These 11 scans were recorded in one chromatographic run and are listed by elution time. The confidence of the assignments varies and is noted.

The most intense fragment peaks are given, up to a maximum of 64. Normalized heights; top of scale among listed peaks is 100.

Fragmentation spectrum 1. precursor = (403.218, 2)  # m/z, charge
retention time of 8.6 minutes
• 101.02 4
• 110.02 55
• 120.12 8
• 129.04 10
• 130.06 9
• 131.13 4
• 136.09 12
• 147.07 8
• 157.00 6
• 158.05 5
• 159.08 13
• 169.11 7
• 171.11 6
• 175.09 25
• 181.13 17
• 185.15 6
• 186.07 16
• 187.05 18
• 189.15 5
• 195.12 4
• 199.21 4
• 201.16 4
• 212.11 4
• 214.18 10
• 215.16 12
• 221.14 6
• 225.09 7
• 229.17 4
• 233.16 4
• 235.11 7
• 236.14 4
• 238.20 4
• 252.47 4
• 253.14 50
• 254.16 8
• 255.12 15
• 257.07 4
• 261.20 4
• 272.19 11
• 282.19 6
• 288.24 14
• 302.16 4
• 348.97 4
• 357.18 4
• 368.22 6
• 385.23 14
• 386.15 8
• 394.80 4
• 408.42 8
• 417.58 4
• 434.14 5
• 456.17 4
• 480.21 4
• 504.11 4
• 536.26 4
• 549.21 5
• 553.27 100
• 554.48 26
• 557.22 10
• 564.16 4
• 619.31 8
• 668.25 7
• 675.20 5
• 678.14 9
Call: HDPALPR
Chance of being right: 98%
Runners-up: none
PTMs: none
Formula: C35H56N12O10
From protein: Nucleoporin NUP188 (NUP188, Q5SRE5)
Order not shown by the fragments: P3-A4
Fragment ions:
175.09  y1
272.19  y2
385.23  y3
553.27  y5
668.25  y6
253.14  b2
255.12  y2-NH3
368.22  y3-NH3
536.26  y5-NH3
235.11  b2-H2O
225.09  a2

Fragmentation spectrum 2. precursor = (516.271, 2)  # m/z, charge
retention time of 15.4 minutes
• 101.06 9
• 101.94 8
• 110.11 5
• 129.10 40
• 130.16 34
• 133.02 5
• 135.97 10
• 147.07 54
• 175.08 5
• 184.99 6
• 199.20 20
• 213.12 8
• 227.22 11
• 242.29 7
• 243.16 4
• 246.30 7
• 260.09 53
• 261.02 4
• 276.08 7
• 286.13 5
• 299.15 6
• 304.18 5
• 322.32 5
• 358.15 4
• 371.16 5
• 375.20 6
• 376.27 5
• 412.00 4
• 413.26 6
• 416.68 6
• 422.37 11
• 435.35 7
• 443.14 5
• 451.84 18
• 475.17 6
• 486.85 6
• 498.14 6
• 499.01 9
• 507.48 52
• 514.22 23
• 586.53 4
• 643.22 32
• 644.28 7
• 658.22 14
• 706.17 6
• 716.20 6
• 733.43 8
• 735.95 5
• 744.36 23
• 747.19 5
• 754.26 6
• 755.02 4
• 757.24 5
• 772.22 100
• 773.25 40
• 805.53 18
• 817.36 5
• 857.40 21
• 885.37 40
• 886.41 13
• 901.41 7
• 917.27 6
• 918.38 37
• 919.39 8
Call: ERLDEELK
Chance of being right: 85%
Runners-up: none
PTMs: none
Formula: C43H74N12O17
Order not shown by the fragments: L3-D4
Fragment ions:
147.07  y1
260.09  y2
451.84  y7++
286.13  b2
514.22  b4
643.22  b5
772.22  b6
885.37  b7
129.10  y1-H2O
754.26  b6-H2O
744.36  a6
857.40  a7
507.48  precursor-H2O++
644.28  b5 iso1
773.25  b6 iso1
886.41  b7 iso1

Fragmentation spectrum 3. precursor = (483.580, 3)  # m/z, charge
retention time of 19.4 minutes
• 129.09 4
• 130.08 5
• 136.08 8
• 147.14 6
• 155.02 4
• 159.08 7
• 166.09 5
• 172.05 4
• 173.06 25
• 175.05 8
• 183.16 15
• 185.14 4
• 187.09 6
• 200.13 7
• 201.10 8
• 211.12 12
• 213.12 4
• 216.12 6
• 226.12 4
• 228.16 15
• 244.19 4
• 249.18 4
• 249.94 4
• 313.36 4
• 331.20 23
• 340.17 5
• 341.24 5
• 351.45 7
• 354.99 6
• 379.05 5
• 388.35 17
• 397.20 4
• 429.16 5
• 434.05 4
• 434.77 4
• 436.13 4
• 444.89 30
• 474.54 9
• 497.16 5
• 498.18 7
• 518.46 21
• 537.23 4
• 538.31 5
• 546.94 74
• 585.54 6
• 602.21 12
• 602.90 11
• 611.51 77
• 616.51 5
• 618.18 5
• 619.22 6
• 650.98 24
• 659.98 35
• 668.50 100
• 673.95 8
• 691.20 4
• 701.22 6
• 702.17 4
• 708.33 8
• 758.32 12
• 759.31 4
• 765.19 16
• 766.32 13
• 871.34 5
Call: LNEGFISQNDRR
Chance of being right: 95%
Runners-up: none
PTMs: none
Formula: C60H97N21O21
From protein: Inositol 1,4,5-trisphosphate-gated calcium channel ITPR3 (ITPR3, Q14573)
Order not shown by the fragments: S7-D10
Fragment ions:
175.05  y1
331.20  y2
388.35  y6++
444.89  y7++
518.46  y8++
546.94  y9++
611.51  y10++
668.50  y11++
228.16  b2
758.32  y6-NH3
602.21  y10-H2O++
211.12  b2-NH3
200.13  a2
759.31  y6-NH3 iso1

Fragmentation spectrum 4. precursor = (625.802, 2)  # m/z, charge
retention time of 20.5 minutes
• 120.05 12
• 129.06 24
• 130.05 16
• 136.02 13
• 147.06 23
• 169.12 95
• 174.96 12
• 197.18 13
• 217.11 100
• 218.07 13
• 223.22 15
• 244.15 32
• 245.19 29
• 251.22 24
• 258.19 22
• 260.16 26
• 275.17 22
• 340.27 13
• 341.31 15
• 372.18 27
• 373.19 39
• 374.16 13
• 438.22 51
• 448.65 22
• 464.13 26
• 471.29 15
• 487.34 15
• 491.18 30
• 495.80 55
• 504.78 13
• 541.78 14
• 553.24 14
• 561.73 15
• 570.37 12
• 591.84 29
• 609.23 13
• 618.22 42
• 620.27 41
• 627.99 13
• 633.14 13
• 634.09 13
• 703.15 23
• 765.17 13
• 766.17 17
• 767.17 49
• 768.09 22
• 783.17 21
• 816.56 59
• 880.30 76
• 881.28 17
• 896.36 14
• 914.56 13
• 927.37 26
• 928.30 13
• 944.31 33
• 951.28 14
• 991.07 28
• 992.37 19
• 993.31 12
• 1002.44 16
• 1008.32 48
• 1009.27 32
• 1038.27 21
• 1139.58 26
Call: no reliable match

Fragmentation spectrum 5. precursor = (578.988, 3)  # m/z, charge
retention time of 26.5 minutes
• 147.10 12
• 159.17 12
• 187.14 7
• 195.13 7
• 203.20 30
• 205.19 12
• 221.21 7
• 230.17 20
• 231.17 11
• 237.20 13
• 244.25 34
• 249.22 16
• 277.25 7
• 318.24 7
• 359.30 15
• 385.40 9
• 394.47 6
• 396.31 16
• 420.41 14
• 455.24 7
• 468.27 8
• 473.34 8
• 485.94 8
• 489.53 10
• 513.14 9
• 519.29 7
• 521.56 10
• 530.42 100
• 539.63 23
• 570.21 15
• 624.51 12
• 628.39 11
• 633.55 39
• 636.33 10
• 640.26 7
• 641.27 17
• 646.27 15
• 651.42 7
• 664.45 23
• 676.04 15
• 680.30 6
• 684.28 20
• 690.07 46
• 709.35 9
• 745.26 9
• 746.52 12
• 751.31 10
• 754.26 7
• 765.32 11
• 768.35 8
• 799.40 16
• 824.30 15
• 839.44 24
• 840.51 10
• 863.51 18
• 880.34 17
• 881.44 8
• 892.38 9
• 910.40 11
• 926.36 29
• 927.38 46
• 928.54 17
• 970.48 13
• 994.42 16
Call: not identified

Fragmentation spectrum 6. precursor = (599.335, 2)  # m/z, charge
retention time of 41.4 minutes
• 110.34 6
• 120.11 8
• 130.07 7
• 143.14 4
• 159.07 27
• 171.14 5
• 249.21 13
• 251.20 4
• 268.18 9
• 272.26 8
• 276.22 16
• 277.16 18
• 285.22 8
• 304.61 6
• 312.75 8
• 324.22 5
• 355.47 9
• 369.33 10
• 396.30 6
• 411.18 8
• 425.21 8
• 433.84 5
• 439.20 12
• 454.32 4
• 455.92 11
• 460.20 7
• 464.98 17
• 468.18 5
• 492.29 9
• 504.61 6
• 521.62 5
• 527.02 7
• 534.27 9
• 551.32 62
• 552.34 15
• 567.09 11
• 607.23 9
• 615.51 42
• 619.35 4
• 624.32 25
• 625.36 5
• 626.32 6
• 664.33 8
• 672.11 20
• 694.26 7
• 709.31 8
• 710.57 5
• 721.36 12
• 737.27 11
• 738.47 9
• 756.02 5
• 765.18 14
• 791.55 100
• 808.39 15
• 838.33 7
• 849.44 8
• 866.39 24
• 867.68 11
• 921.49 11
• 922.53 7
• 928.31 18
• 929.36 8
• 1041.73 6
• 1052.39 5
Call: no confident match

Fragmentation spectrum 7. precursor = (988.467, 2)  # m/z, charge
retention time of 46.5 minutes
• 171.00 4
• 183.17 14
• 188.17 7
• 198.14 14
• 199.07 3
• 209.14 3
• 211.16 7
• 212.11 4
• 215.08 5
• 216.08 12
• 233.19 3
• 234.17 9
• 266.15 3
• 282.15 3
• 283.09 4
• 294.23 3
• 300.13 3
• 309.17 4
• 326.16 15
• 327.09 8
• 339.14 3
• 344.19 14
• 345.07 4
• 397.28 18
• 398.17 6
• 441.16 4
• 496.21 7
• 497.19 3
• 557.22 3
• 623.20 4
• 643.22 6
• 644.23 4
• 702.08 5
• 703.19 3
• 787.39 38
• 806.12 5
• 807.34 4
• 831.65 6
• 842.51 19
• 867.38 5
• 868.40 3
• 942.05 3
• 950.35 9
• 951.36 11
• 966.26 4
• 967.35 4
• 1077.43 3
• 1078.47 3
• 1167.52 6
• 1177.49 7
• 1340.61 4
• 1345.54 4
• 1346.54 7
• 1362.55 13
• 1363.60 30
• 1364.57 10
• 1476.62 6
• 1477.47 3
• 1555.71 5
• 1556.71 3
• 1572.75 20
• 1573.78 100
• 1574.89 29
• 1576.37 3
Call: none found

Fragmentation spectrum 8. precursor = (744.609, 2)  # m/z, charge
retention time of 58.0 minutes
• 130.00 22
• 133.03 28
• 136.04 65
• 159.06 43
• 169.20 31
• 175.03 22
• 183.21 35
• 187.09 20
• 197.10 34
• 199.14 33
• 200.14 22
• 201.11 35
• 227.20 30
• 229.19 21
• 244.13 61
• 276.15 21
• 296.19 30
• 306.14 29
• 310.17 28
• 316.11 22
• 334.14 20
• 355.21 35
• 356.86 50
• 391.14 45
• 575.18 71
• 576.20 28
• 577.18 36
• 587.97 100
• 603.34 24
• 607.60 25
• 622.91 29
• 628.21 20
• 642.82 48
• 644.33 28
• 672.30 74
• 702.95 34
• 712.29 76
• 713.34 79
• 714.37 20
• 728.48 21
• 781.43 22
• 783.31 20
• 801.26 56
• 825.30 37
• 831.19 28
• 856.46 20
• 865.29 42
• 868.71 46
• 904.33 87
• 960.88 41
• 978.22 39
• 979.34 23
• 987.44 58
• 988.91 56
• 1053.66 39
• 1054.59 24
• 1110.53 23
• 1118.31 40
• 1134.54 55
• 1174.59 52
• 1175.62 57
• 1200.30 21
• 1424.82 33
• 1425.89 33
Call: unknown

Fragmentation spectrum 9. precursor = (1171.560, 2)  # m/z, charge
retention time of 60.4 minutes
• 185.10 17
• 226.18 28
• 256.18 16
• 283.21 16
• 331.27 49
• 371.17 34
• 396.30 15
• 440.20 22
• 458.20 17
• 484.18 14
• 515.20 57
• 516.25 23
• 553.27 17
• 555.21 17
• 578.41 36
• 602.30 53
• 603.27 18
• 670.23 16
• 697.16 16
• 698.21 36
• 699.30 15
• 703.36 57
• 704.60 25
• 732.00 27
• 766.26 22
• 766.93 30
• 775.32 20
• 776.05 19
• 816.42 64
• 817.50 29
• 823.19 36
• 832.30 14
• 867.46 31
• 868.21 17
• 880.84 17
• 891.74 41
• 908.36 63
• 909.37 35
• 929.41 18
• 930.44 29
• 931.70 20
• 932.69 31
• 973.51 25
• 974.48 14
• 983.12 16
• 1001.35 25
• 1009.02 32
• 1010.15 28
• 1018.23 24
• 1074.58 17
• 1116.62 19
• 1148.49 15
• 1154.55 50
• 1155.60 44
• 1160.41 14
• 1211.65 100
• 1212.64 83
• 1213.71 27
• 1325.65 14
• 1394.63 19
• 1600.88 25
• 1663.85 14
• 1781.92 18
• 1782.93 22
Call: DGSGTPSRHSLSGSSPGM(ox)KDIPR
Chance of being right: 50%
Runners-up: KEEEC(cam)ESYTVRDLLVTNTR - 5%
Fragment ions (first sequence):
775.32  y6
832.30  y7
929.41  y8
1160.41  y11
515.20  b6
602.30  b7
867.46  a9
516.25  b6 iso1
603.27  b7 iso1

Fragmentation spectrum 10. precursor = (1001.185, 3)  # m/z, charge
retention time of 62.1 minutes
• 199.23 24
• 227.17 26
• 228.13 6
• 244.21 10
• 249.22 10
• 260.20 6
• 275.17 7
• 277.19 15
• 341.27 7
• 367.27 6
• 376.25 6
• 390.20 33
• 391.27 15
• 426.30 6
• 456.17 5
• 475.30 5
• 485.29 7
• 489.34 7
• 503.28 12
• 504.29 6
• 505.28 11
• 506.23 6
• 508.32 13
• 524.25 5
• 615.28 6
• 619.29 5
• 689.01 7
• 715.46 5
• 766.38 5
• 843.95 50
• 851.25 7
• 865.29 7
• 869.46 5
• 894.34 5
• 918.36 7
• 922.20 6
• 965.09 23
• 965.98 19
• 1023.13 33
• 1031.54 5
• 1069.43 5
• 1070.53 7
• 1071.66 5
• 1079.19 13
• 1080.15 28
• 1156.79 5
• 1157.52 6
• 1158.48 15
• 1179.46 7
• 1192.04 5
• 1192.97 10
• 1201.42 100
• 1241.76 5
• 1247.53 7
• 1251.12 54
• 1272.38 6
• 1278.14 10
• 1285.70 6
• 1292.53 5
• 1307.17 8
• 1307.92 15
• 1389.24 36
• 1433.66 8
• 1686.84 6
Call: no peptide assigned

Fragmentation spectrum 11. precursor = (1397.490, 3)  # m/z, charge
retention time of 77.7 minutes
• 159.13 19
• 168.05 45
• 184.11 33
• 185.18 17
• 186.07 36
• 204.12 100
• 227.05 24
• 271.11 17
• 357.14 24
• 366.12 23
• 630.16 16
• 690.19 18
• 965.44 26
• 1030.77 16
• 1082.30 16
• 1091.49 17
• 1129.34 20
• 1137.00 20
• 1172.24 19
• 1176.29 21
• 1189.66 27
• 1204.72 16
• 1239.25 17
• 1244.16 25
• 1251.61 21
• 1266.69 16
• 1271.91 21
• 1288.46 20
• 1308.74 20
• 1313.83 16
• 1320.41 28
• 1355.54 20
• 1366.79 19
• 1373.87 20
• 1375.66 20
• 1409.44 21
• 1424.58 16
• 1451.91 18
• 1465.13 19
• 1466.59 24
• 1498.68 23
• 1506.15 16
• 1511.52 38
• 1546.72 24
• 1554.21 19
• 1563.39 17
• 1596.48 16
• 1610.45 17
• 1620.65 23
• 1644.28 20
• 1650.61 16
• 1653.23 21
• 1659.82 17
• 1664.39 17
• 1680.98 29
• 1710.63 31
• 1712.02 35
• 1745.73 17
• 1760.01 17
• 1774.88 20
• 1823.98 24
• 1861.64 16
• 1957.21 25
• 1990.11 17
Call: MVRPLNPRPLPPVVLMLLLLLPPSPLPLAAGDPLPTESR
Chance of being right: 25%
Runners-up: none
Fragment ions:
1620.65  y16
1271.91  b11
1610.45  b30++
1320.41  b24-H2O++

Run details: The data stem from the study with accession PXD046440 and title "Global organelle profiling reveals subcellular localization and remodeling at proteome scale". The study's record names Homo sapiens and Human coronavirus OC43. The sample: strain: HEK293; material: cells. Cleaved with trypsin. The mass spectrometer used was Orbitrap Fusion Lumos, with HCD as the fragmentation method. Expect fragment mass errors of up to 0.5 m/z.